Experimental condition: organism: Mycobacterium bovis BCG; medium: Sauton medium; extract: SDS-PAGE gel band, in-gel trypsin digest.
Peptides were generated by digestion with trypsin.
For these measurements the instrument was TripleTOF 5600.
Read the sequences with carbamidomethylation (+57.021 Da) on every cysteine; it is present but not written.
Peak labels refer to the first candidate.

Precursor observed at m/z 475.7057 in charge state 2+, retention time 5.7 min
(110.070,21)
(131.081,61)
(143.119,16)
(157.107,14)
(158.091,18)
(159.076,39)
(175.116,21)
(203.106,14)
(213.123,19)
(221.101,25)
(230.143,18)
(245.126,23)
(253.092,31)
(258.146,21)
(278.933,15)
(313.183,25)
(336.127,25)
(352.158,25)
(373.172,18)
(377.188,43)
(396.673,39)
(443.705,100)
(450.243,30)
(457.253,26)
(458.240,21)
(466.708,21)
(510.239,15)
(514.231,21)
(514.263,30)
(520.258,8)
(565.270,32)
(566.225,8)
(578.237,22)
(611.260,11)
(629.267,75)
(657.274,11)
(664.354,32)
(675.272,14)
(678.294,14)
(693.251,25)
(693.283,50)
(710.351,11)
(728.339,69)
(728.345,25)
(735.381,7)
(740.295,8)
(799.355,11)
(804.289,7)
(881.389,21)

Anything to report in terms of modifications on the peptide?
Reportable modification: yes; oxidation on M6 and oxidation on M7.

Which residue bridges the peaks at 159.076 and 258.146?
The separation is 99.070, consistent with valine (V) at residue mass 99.068.

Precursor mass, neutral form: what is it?
It is 949.397 Da, since (m/z − 1.00728) × 2 gives that value.

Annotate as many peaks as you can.
y4+ 578.237
y5+ +D 693.283
y6++ +V 396.673
b2+ +SA 159.076
b3+ +V 258.146
b4+ +D 373.172
b5+ +H 510.239
b6+ +M(+15.99) 657.274
b7+ +M(+15.99) 804.289
y3-CH4SO+ 377.188
y5-H2O+ 675.272
y6-CH4SO+ 728.339
b7-CH4SO+ 740.295
a2+ 131.081
a3+ 230.143
a6+ 629.267
parent-CH4SO++ 443.705
parent-H2O++ 466.708
int VDH 352.158
Imm-H 110.070

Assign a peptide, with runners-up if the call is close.
#1 SAVDHM(+15.99)M(+15.99)K, 0.99

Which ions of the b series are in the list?
b2, b3, b4, b5, b6 and b7.